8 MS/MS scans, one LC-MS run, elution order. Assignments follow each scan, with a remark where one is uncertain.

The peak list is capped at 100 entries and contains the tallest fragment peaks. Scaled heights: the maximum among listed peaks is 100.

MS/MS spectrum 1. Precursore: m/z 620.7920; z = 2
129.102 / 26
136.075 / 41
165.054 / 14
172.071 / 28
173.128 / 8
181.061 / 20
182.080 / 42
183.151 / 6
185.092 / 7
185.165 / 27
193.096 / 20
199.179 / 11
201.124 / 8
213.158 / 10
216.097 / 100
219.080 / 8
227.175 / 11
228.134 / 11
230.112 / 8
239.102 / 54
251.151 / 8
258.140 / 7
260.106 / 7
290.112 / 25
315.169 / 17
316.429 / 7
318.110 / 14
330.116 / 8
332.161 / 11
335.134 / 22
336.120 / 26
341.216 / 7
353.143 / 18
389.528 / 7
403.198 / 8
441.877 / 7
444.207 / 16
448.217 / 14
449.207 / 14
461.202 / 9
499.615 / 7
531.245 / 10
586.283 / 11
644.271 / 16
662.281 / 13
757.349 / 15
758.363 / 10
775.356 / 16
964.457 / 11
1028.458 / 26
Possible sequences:
#1 SQVESMLINGY - 0.99
Backbone bonds with an ion: 9 of 10
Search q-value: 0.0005
Peak labels:
136.075: Imm-Y
172.071: int(NG)
182.080: y1
199.179: int(LI-CO)
216.097: b2
219.080: int(SM)
227.175: int(LI)
228.134: int(QV)
239.102: y2
315.169: b3
332.161: int(SML)
335.134: y3-H2O
336.120: y3-NH3
341.216: int(LIN)
353.143: y3
444.207: b4
448.217: y4-H2O
449.207: y4-NH3
461.202: int(ESML)
531.245: b5
644.271: b6-H2O
662.281: b6
757.349: b7-H2O
775.356: b7

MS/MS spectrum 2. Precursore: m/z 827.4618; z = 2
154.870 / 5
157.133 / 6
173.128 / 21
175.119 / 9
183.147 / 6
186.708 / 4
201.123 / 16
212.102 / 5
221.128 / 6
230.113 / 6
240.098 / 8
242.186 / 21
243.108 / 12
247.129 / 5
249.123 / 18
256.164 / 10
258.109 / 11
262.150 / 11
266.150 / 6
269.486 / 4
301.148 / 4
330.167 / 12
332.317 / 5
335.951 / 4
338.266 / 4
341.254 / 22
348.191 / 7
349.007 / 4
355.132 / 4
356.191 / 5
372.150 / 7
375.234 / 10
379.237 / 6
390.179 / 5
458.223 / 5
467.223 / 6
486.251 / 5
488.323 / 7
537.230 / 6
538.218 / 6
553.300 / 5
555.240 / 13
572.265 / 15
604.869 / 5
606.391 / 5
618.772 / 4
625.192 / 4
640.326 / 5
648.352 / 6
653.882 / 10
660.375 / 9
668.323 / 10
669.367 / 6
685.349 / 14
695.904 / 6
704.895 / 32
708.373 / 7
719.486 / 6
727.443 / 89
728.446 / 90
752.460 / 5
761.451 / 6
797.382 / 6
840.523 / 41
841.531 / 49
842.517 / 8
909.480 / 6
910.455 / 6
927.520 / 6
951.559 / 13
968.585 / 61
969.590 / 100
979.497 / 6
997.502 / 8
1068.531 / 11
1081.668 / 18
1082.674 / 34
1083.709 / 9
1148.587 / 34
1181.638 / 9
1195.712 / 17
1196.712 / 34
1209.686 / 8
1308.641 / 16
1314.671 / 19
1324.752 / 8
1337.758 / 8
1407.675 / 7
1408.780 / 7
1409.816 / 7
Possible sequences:
#1 SLEQNIQLPAALLSR selected as M+1 - 0.90
Backbone bonds with an ion: 11 of 14
Peak labels:
173.128: a2
175.119: y1
201.123: b2
256.164: int(AAL)
262.150: y2
330.167: b3
356.191: int(QNI)
372.150: int(EQN)
375.234: y3
458.223: b4
488.323: y4
555.240: b5-NH3
572.265: b5
668.323: b6-NH3
685.349: b6
727.443: y7
728.446: y7 13C
840.523: y8
841.531: y8 13C
951.559: y9-NH3
968.585: y9
969.590: y9 13C
1081.668: y10
1082.674: y10 13C
1148.587: b11-NH3
1195.712: y11
1196.712: y11 13C

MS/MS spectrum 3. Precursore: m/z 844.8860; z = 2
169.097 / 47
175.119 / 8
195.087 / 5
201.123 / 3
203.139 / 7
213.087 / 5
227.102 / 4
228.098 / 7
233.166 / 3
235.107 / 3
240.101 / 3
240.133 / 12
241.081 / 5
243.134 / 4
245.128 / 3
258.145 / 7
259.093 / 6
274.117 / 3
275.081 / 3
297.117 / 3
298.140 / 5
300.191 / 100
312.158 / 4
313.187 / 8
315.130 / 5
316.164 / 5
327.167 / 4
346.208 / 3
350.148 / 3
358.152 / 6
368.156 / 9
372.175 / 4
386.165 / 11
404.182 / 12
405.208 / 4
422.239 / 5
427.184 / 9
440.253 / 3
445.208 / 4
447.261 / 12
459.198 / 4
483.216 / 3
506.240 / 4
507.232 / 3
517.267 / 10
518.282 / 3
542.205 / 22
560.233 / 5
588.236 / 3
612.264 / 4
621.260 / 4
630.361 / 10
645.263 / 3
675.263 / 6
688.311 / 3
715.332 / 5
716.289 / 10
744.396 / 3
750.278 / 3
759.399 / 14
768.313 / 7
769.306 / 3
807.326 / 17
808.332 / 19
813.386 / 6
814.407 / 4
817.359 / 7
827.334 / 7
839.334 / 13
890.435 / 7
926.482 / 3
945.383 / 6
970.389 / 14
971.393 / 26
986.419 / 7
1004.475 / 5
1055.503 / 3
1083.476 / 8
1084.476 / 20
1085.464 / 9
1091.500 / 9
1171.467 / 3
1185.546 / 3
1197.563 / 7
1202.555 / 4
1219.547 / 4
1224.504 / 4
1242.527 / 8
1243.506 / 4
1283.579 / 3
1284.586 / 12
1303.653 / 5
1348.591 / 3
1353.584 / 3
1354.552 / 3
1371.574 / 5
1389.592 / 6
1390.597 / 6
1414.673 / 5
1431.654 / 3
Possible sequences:
#1 SSASAPDVDDPEAFPAL - 0.90
Backbone bonds with an ion: 7 of 16
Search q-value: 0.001
Peak labels:
203.139: y2
228.098: b3-H2O
298.140: int(PEA)
300.191: y3
312.158: int(PDV)
315.130: b4-H2O
316.164: int(AFP)
327.167: int(ASAP)
386.165: b5-H2O
404.182: b5
427.184: int(PDVD)
445.208: int(PEAF)
447.261: y4
483.216: b6-H2O
715.332: b8
744.396: y7
945.383: b10
1055.503: y10-H2O
1171.467: b12
1224.504: b13-H2O
1242.527: b13
1371.574: b14-H2O
1389.592: b14
1390.597: b14 13C

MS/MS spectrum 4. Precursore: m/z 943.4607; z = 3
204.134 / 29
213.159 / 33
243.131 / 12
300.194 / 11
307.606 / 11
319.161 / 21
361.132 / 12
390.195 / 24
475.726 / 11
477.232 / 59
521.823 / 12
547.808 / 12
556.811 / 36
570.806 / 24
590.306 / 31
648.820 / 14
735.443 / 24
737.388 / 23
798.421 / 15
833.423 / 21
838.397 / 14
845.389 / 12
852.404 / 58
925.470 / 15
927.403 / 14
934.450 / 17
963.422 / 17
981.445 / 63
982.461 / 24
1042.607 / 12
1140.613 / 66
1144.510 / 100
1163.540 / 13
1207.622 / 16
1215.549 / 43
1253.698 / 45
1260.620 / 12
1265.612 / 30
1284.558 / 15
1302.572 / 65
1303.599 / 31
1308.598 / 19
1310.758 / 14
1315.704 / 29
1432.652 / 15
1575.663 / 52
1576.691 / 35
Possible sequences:
#1 VLSPLRS(+79.97)PPLIGSESAYEDFLSADGK - 0.65
#2 VLS(+79.97)PLRSPPLIGSESAYEDFLSADGK - 0.25
Peak labels, taking the likeliest candidate:
204.134: y2
213.159: b2
300.194: b3
319.161: y3
361.132: int(GSES)
390.195: y4
477.232: y5
521.823: b10-H3PO4++
570.806: b10++
590.306: y6
735.443: b7-H3PO4
737.388: y7
798.421: b15-H2O++
833.423: b7
852.404: y8
963.422: y9-H2O
981.445: y9
1140.613: b10
1144.510: y10
1215.549: y11
1253.698: b11
1284.558: y12-H2O
1302.572: y12
1308.598: y24++
1575.663: y15

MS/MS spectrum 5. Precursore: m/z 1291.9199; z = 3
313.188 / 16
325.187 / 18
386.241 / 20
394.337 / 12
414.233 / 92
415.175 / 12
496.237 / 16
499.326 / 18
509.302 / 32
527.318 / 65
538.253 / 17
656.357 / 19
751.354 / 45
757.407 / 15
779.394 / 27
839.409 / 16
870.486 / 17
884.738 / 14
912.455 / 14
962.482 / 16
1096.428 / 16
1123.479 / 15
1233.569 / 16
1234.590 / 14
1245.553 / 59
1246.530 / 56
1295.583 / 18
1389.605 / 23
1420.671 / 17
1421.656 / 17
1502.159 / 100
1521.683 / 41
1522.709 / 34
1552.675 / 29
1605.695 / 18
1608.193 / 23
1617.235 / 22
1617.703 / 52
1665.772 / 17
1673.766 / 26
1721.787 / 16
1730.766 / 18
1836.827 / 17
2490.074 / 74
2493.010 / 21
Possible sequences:
#1 LTQAIIETPESTVPEAEVEDDEGWMSHVLQFEDK selected as M+1 - 0.85
Backbone bonds with an ion: 9 of 33
Peak labels:
313.188: int(QAI)
325.187: b3-H2O
386.241: a4
414.233: b4
499.326: a5
509.302: b5-H2O
527.318: b5
538.253: y4
779.394: y6
870.486: b8
1123.479: y19-H2O++
1233.569: y10
1245.553: y21++
1502.159: y26++
1552.675: y27++
1608.193: y28-H2O++
1617.235: y28++
1673.766: y29++
1721.787: y30-NH3++
2490.074: y21

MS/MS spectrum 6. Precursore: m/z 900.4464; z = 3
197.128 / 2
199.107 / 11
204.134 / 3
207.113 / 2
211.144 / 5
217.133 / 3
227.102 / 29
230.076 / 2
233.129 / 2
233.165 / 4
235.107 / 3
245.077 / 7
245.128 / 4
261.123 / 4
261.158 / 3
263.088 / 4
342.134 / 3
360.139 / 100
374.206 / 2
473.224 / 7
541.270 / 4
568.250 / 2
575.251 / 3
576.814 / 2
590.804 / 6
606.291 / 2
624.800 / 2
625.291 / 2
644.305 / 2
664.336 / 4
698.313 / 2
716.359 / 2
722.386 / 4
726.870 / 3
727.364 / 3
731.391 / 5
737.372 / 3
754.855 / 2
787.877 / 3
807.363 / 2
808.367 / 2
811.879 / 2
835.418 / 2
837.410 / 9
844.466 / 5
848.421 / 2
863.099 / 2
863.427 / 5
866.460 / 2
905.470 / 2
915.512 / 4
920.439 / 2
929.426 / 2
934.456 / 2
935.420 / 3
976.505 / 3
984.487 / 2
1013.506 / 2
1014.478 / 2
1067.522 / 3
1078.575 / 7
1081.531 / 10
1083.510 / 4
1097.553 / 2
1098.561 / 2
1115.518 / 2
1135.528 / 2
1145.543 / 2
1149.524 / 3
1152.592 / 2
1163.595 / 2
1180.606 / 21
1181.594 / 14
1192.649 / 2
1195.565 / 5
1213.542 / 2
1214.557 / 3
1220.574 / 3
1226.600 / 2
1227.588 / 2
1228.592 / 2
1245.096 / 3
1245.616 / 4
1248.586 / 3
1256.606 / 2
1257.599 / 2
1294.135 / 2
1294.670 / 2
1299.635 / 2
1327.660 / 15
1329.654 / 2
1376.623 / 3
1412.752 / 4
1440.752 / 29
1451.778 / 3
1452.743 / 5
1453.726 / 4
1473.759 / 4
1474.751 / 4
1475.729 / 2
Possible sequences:
#1 IPVTDEEQTNVPYIYAIGDILEGK, carrying a sodium ion in place of a proton (+21.982 Da) at an undetermined site - 0.40
Peak labels:
204.134: y2
211.144: b2
731.391: y7
844.466: y8
915.512: y9
1067.522: y19-H2O++
1078.575: y10
1195.565: y21++
1220.574: a11
1245.096: y22++
1248.586: b11
1451.778: y13

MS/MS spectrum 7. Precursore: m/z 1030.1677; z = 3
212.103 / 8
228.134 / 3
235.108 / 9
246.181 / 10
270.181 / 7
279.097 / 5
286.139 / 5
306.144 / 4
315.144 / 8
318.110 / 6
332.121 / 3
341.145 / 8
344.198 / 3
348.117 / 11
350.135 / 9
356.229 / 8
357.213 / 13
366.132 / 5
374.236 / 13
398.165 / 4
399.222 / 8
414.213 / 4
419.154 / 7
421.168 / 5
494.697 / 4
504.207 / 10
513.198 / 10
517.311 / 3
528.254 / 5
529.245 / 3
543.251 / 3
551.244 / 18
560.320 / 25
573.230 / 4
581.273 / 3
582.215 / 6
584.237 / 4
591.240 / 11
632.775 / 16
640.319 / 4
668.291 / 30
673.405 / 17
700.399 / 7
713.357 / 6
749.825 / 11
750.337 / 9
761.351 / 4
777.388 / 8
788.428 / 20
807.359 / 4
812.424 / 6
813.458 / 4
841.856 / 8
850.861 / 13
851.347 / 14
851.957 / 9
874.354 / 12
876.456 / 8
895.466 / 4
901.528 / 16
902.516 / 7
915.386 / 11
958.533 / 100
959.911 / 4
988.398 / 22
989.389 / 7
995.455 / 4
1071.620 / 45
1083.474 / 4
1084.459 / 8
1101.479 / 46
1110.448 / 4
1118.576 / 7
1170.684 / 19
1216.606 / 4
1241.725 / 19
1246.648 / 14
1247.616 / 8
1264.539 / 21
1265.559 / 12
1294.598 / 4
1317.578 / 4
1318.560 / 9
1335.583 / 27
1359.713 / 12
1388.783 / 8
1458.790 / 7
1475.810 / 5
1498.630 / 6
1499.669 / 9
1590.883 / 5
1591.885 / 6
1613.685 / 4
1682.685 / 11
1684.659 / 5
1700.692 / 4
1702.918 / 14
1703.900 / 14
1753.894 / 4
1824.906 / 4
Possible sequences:
#1 NPEYSPDANIYAYDSFAVLGLDLWQVK - 0.75
#2 PNEYSPDANIYAYDSFAVLGLDLWQVK - 0.25
Peak labels, taking the likeliest candidate:
212.103: b2
228.134: int(NI)
235.108: int(YA)
246.181: y2
270.181: int(VLG)
279.097: int(YD)
286.139: int(GLD)
306.144: int(SFA)
315.144: int(WQ)
341.145: b3
348.117: int(YDS-H2O)
350.135: int(AYD)
356.229: y3-H2O
357.213: y3-NH3
366.132: int(YDS)
374.236: y3
398.165: int(PDAN)
399.222: int(LGLD)
414.213: int(WQV)
421.168: int(DSFA)
504.207: b4
513.198: int(YAYD)
543.251: int(DLWQ)
560.320: y4
573.230: b5-H2O
591.240: b5
673.405: y5
788.428: y6
874.354: b8
901.528: y7
958.533: y8
988.398: b9
1071.620: y9
1083.474: b10-H2O
1084.459: b10-NH3
1101.479: b10
1170.684: y10
1241.725: y11
1264.539: b11
1317.578: b12-H2O
1318.560: b12-NH3
1335.583: b12
1388.783: y12
1458.790: y13-NH3
1475.810: y13
1498.630: b13
1613.685: b14
1682.685: b15-H2O
1700.692: b15
1753.894: y15

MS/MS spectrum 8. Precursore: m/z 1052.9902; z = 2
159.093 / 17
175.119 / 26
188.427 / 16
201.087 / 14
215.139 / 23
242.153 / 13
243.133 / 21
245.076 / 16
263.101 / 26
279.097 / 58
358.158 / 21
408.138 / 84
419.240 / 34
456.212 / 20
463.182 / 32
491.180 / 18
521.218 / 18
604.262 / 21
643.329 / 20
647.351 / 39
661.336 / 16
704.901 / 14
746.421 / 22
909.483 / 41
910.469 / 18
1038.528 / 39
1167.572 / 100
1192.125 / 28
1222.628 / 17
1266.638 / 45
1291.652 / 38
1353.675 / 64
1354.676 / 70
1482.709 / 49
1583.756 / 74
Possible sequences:
#1 YDELTESVEEYVLDMLR selected as M+1 - 0.99
Backbone bonds with an ion: 13 of 16
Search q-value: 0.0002
Peak labels:
175.119: y1
215.139: int(LT)
243.133: int(EL)
245.076: int(DE)
279.097: b2
358.158: int(DEL)
408.138: b3
419.240: y3
521.218: b4
604.262: b5-H2O
647.351: y5
746.421: y6
909.483: y7
1038.528: y8
1167.572: y9
1266.638: y10
1353.675: y11
1354.676: y11 13C
1482.709: y12
1583.756: y13

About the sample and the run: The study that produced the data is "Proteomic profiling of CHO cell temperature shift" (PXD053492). The biological material was derived from Cricetulus griseus. Sample details: strain: CHO-K1 (monoclonal antibody producing); material: cells; medium: SFM-II; treatment: temperature shift to 31 °C. Protease for the digest: trypsin. Setup: Orbitrap Eclipse, HCD.